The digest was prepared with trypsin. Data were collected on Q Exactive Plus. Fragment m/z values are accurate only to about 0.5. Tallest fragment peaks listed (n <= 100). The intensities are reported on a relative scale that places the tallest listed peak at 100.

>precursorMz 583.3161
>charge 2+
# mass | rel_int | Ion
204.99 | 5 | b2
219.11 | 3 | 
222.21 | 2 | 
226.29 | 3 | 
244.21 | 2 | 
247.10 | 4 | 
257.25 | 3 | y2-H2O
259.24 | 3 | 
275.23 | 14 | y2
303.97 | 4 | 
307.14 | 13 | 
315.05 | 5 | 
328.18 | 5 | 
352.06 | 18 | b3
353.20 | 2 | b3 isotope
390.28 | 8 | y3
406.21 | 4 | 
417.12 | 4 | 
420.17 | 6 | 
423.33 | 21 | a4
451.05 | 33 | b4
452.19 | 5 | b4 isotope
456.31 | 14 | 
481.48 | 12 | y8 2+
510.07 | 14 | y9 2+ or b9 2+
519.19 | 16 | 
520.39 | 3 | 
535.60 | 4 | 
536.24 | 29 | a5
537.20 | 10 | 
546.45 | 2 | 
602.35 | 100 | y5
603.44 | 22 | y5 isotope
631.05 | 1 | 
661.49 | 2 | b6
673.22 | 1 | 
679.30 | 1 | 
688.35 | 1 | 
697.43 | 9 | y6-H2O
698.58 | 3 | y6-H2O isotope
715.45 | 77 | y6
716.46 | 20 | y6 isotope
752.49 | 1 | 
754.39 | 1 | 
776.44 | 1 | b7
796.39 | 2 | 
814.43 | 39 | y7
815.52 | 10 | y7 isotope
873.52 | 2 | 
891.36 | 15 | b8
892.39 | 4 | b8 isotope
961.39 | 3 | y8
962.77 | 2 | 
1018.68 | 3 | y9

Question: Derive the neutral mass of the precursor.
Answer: Neutral mass = 2 × (m/z − 1.00728) = 1164.618 Da.

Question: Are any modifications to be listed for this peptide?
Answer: No.

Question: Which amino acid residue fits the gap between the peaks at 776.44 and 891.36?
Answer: gap=114.92; residue=aspartate (D); residue mass=115.03

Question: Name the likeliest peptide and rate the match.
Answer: FGFVIPDDKK (secure)

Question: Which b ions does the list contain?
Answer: b2, b3, b4, b6, b7 and b8.

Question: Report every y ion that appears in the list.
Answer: y2, y3, y5, y6, y7, y8 and y9.